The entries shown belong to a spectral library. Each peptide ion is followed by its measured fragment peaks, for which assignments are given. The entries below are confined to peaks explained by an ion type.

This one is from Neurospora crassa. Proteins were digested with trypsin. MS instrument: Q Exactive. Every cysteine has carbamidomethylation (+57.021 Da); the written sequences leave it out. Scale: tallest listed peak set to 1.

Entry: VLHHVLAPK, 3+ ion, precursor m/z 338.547
<pre>
664.412 0.15 = y6
487.279 0.16 = b4
428.285 0.07 = y4
421.255 0.19 = int. HVLA
401.240 0.07 = y7++
374.192 0.05 = int. HHV
350.219 0.17 = b3
332.713 0.04 = y6++
332.207 0.08 = b3-H2O
315.202 0.21 = y3
244.165 0.79 = y2
226.154 0.28 = y2-H2O
185.165 0.30 = a2
147.113 0.33 = y1
130.086 0.28 = y1-NH3
129.102 0.86 = y1-H2O
110.071 1.00 = imm(H)
</pre>
Certainty: very high

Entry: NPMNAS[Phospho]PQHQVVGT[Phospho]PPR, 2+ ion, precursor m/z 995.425
<pre>
1197.640 0.08 = y11-H3PO4
835.472 0.03 = y8-H3PO4
608.352 0.04 = y6-H3PO4
597.250 0.03 = b6-H3PO4
509.285 0.13 = y5-H3PO4
457.188 0.04 = b4
452.263 0.03 = y4-H3PO4
369.225 1.00 = y3
352.201 0.03 = y3-NH3
351.213 0.05 = y3-H2O
343.145 0.09 = b3
326.117 0.09 = b3-NH3
325.133 0.10 = b3-H2O
272.172 0.17 = y2
212.104 0.10 = b2
175.119 0.29 = y1
112.088 0.03 = imm(R-NH3)
110.072 0.22 = imm(H)
104.053 0.03 = imm(M)
101.071 0.05 = imm(Q)
</pre>
Certainty: very high